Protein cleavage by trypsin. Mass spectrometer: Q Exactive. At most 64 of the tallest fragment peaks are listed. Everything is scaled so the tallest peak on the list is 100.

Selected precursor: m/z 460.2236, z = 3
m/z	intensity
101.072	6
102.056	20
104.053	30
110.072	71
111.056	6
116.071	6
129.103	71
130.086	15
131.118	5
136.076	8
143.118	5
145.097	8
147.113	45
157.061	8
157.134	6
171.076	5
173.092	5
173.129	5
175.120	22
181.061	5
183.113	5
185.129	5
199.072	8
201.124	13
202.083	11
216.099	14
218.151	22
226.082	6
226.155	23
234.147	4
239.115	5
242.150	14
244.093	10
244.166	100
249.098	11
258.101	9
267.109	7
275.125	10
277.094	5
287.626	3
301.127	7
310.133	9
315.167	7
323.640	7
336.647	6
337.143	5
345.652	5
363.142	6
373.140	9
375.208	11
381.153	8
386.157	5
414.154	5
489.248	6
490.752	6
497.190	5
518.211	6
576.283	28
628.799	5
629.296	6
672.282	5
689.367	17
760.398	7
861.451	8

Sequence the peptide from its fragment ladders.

At charge 3+, a precursor m/z of 460.2236 gives a neutral mass of 1377.649 Da.

Beginning at water plus a proton (19.018), read the y ions from the C-terminus:
y1 147.113: +128.095 = K
y2 244.166: +97.053 = P
y3 375.208: +131.042 = M
y4 489.248: +114.040 = N
y5 576.283: +87.035 = S
y6 689.367: +113.084 = L/I
y7 760.398: +71.031 = A
y8 861.451: +101.053 = T
Difference between MH+ and the last y ion: 517.21 = a gap, left open

b series read N-terminus first; origin at a proton (1.007):
b2 244.093: +243.086 = a gap that may be D + Q, or E + N, or G + W (this step gives no order)
b3 381.153: +137.060 = H
b4 518.211: +137.058 = H

Together the steps give (243.086 Da)HHTALSNMPK, with each open stretch written as its mass. Each L may be isoleucine.

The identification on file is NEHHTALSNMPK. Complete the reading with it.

243.086: NE, 243.086 by calculation
The peptide's calculated mass is 1377.646 Da.

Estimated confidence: very high
Marked peaks: 147.113 -> y1; 244.166 -> y2; 375.208 -> y3; 489.248 -> y4; 576.283 -> y5; 689.367 -> y6; 760.398 -> y7; 861.451 -> y8; 244.093 -> b2; 381.153 -> b3; 518.211 -> b4; 310.133 -> b5²⁺; 345.652 -> b6²⁺; 129.103 -> y1-H2O; 130.086 -> y1-NH3; 226.155 -> y2-H2O; 490.752 -> y9-H2O²⁺; 226.082 -> b2-H2O; 363.142 -> b3-H2O; 301.127 -> b5-H2O²⁺; 672.282 -> b6-H2O; 336.647 -> b6-H2O²⁺; 216.099 -> a2; 145.097 -> int. TA-CO; 157.134 -> int. AL-CO; 173.092 -> int. TA; 173.129 -> int. LS-CO; 183.113 -> int. LS-H2O; 185.129 -> int. AL; 201.124 -> int. LS; 202.083 -> int. SN; 239.115 -> int. HT; 249.098 -> int. EH-H2O; 267.109 -> int. EH; 275.125 -> int. HH; 315.167 -> int. LSN; 102.056 -> immonium E; 104.053 -> immonium M; 110.072 -> immonium H